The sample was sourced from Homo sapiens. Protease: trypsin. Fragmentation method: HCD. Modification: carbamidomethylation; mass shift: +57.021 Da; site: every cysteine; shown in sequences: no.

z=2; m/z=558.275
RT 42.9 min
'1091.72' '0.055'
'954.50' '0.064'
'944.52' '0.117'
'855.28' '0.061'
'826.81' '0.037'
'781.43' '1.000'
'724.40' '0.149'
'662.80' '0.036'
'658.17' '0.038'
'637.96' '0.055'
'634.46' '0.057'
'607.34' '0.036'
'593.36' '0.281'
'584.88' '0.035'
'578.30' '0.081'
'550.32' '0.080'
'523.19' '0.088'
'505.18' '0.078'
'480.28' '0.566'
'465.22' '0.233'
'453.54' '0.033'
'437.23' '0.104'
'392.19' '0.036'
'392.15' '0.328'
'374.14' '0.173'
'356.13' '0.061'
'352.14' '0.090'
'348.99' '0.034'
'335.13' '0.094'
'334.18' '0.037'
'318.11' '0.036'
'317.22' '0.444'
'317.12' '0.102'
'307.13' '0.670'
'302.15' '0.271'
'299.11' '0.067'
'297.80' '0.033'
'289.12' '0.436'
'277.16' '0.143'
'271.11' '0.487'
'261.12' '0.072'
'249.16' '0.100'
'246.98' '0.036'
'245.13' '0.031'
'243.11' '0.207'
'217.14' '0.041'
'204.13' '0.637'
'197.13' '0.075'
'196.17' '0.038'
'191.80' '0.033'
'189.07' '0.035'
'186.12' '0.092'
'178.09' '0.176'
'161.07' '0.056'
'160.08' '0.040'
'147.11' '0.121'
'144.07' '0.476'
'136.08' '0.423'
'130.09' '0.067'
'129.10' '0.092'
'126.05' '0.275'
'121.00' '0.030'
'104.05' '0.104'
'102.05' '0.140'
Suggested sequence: [Acetyl]-EYGMIYLGK
Certainty: 99%
Modifications: acetylation on the N-terminus; Molecular formula: C52H78N10O15S; Intensity explained: 69%; Backbone bonds with an ion: 7 of 8; Species: Homo sapiens; Precursor neutral mass: 1114.535 Da; Stretches of unproven order: E1-Y2
Fragment matches: 102.05 imm E | 104.05 imm M | 129.10 y1-H2O | 130.09 y1-NH3 | 136.08 imm Y | 144.07 a1 | 147.11 y1 | 161.07 int GM-CO | 186.12 y2-H2O | 189.07 int GM | 204.13 y2 | 217.14 int MI-CO | 245.13 int MI | 249.16 int IY-CO | 277.16 int IY | 302.15 int GMI | 307.13 a2 | 317.12 b2-H2O | 317.22 y3 | 335.13 b2 | 374.14 b3-H2O | 392.15 b3 | 465.22 int YGMI | 480.28 y4 | 505.18 b4-H2O | 523.19 b4 | 593.36 y5 | 724.40 y6 | 781.43 y7